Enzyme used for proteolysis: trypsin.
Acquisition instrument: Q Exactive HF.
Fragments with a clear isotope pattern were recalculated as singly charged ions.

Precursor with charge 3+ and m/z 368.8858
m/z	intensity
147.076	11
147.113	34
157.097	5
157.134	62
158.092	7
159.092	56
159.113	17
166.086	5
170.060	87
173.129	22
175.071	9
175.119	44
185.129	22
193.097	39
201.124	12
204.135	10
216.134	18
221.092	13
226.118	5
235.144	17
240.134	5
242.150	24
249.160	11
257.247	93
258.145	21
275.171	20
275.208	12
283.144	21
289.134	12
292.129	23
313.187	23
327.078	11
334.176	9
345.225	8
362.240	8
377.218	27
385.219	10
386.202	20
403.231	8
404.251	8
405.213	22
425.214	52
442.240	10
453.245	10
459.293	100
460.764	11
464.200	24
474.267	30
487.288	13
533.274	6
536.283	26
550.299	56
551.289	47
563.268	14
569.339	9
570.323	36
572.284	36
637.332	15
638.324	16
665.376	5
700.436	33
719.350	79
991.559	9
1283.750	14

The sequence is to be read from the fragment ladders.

Precursor m/z 368.8858 at 3+ works out to 1103.636 Da neutral mass.

From the C-terminus, the y series, with water plus one proton (19.018) as its origin:
y1 147.113: +128.095 = K
y2 275.208: +128.095 = K
y3 362.240: +87.032 = S
y4 459.293: +97.053 = P
y6 700.436: +241.143 = a gap that could be L/I + Q
y? 991.559: +291.123 = a gap that could be Q + Y
Last y -> MH+ (whole peptide): 113.08 = L/I

b series, read from the N-terminus, starting from a proton (1.007):
b2 185.129: +184.122 = a gap that could be A + L/I
b3 242.150: +57.021 = G
b4 405.213: +163.063 = Y

Joining the ladders at b 185.129 and y 991.559: 71.04 = A

Result: LAGY[gap 241.143]PSKK, incomplete where a mass is shown. Each L may be isoleucine.

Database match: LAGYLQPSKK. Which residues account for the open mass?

Gap 241.143 -> LQ (241.143)
Whole peptide: calculated 1103.634 Da, measured 1103.636.

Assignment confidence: confident
Interpreted peaks: 147.113: y1, 275.208: y2, 362.240: y3, 459.293: y4, 700.436: y6, 460.764: y8^2, 991.559: y9, 185.129: b2, 242.150: b3, 405.213: b4, 569.339: y5-H2O, 570.323: y5-NH3, 157.134: a2, 377.218: a4, 292.129: internal AGY, 313.187: internal PSK, 334.176: internal GYL